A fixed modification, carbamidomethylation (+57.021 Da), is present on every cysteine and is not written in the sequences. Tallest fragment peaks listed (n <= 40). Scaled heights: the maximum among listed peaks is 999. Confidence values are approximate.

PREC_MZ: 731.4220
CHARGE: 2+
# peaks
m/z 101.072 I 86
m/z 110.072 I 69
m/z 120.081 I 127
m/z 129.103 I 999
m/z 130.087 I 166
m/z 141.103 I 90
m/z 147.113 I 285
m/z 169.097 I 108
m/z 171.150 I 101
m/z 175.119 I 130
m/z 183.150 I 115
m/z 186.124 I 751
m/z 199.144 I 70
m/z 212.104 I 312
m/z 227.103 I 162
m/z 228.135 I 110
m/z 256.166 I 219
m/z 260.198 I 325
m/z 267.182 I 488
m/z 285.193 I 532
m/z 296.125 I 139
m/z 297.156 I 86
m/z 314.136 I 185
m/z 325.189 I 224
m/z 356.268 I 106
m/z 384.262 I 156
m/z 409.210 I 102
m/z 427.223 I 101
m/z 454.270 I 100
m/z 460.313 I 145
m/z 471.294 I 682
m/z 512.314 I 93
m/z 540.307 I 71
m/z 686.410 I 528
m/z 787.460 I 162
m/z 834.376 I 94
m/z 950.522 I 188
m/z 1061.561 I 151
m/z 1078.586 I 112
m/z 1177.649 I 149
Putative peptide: GKVVQYTPESILK (very strong, 99%)
Mods: none | Chemical formula: C67H112N16O20 | Monoisotopic mass: 1460.8239 Da | Error: +3.8 ppm | From protein: Eukaryotic translation initiation factor 3 subunit C (nip-1, Q7SBD4) | Measured neutral mass: 1460.829 Da | Residues whose order the peaks leave open: G1-K2, P8-E9, S10-I11
Ion assignments:
129.10: y(1)-H2O
186.12: b(2)
285.19: b(3)
686.41: y(6)
267.18: b(3)-H2O
260.20: y(2)
147.11: y(1)
950.52: y(8)
314.14: int(PES)
130.09: y(1)-NH3
227.10: int(PE)
787.46: y(7)
384.26: b(4)
1061.56: y(9)-NH3
1177.65: y(10)
460.31: y(4)
296.13: int(PES-H2O)
1078.59: y(9)
228.14: int(VQ)
169.10: b(2)-NH3
356.27: a(4)
171.15: int(VV-CO)
427.22: int(PESI)
101.07: imm. Q
540.31: int(PESIL)
199.14: int(VV)

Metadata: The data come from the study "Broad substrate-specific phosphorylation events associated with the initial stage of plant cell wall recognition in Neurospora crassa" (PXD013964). The sample originates from Neurospora crassa. Protease used: trypsin. The measurements were made on Q Exactive.